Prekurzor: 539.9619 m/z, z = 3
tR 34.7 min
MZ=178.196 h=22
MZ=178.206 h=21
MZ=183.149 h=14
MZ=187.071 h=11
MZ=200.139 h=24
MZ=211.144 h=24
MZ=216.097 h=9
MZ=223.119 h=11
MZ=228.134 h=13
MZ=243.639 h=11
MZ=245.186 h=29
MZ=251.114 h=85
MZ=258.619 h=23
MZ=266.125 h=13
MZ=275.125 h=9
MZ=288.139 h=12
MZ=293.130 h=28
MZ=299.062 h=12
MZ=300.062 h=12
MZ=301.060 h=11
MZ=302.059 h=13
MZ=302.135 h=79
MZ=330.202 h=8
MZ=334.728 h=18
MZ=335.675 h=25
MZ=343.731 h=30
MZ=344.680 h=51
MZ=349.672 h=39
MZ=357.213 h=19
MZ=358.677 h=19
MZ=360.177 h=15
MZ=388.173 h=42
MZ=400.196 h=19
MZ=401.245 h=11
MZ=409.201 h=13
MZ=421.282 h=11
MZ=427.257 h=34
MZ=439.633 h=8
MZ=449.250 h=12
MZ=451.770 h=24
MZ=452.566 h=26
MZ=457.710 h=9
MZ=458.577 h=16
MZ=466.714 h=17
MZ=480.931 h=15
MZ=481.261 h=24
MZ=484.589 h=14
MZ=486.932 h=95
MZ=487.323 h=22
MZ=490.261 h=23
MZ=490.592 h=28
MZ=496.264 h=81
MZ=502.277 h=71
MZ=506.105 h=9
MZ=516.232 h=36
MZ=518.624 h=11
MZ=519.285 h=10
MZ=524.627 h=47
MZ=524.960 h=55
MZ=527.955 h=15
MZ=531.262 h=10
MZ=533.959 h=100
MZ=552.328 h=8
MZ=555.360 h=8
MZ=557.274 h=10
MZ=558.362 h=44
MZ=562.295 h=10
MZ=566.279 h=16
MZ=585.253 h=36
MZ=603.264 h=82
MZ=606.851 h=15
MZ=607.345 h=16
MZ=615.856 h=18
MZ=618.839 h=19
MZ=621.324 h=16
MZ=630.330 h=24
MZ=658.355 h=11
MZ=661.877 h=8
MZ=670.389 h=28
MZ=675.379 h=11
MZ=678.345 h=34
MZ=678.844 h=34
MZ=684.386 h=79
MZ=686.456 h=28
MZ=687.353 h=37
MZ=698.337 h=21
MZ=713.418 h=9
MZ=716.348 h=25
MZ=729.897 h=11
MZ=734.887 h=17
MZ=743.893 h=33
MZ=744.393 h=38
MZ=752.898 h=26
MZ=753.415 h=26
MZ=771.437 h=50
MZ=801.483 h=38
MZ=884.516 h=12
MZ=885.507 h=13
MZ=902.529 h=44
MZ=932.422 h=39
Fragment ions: 533.96 = precursor-H2O+++; 251.11 = b2; 603.26 = b5; 302.14 = b5++; 684.39 = y12++; 502.28 = y13+++; 902.53 = y8; 558.36 = y5; 388.17 = b3; 349.67 = b6-H2O++; 932.42 = b8; 744.39 = b13++ isotope; 801.48 = y7; 687.35 = b12++; 585.25 = b5-H2O; 516.23 = b4; 678.84 = b12-H2O++ isotope; 678.35 = b12-H2O++; 743.89 = b13++; 343.73 = y6++; 245.19 = y2; 686.46 = y6; 293.13 = b5-H2O++; 716.35 = b6; 200.14 = KA internal; 451.77 = y8++; 630.33 = b11++; 258.62 = b4++; 487.32 = y4; 698.34 = b6-H2O; 400.20 = b7-H2O++; 358.68 = b6++; 615.86 = y11++; 734.89 = b13-H2O++; 466.71 = b8++; 621.32 = b11-H2O++; 607.35 = y11-NH3++; 566.28 = b10++; 360.18 = a3; 606.85 = y11-H2O++; 885.51 = y8-NH3; 228.13 = NL internal; 409.20 = b7++; 266.13 = HQ internal; 884.52 = y8-H2O; 401.25 = y7++; 223.12 = a2; 675.38 = y12-H2O++; 557.27 = b10-H2O++; 275.13 = HH internal; 457.71 = b8-H2O++; 216.10 = QS internal
Peptide: (ac)-AHHQSLTDKAKNLL, probability 99%
Molecular formula: C70H116N22O22 | Monoisotopic mass: 1616.8635 Da | Error: +0.3 ppm | Explained intensity: 60% | Backbone bonds with an ion: 13 of 13 | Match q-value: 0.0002 | From protein: Dehydrin (LOC112273317, A9T1S1) | Taxon: Physcomitrium patens | Stretches of unproven order: none

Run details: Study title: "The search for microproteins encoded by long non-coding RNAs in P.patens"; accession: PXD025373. The biological source of the sample is Physcomitrium patens. Sample preparation did not include digestion with a protease. Acquired on Q Exactive HF with HCD.